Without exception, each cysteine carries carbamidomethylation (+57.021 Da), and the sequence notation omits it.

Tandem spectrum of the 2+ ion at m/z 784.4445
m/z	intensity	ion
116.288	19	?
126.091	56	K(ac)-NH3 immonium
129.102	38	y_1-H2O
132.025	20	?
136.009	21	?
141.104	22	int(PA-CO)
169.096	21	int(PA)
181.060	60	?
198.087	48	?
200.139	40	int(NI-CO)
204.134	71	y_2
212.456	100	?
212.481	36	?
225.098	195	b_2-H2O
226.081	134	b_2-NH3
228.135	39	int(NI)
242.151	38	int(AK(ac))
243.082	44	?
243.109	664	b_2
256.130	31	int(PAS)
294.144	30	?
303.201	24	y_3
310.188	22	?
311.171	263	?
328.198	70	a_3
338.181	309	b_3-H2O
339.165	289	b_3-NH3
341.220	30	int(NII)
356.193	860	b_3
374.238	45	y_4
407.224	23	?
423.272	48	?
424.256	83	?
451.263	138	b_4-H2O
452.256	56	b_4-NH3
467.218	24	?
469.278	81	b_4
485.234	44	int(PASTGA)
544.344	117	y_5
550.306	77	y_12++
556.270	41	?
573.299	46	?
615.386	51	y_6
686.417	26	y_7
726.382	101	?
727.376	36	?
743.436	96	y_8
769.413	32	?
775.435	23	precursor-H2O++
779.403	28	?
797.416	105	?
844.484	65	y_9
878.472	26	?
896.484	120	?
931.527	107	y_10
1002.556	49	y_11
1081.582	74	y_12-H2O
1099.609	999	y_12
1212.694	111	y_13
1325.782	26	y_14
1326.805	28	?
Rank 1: QNIIPASTGAAK(ac)AVGK (0.99)
PTMs: acetylation on K12; Molecular formula: C68H118N20O22; Calculated monoisotopic mass: 1566.8730 Da; Matched intensity: 78%; Organism: Homo sapiens; Peptide ends: one end was not made by the enzyme; Stretches of unproven order: Q1-N2, G15-K16

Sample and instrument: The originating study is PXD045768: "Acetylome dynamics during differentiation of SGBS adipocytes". Taxonomy: Homo sapiens. Recorded for this sample: strain: SGBS; material: differentiating adipocytes (cells); treatment: adipogenic differentiation; extract: acetyl-lysine immunoaffinity enriched peptides. The protease used was trypsin. Instrument | Q Exactive HF.